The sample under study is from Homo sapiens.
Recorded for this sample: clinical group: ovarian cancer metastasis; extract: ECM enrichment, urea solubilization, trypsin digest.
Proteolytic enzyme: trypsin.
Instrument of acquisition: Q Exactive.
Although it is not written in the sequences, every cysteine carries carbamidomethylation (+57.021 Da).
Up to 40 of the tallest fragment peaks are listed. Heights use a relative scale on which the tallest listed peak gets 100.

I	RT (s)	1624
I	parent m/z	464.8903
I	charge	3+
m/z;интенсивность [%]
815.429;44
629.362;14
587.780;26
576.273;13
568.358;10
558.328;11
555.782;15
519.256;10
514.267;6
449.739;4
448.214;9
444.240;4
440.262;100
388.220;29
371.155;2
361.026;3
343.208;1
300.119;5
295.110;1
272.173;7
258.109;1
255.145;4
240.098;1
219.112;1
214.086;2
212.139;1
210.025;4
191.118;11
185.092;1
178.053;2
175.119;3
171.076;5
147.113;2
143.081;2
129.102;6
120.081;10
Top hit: AFM[+15.9949]EDNTKPAPR
Probability: 0.99
Formula: C59H93N17O20S
Calculated mass: 1391.6503 Da
Share of listed intensity explained: 54%
Bond coverage: 8 of 11
Protein's organism: Homo sapiens
Ions assigned: 175.12 (y1); 272.17 (y2); 343.21 (y3); 440.26 (y4); 568.36 (y5); 449.74 (y8^2); 514.27 (y9^2); 587.78 (y10^2); 219.11 (b2); 255.15 (y2-17); 555.78 (y10-64^2); 191.12 (a2); 295.11 (int FM[+15.9949]); 120.08 (imm. F)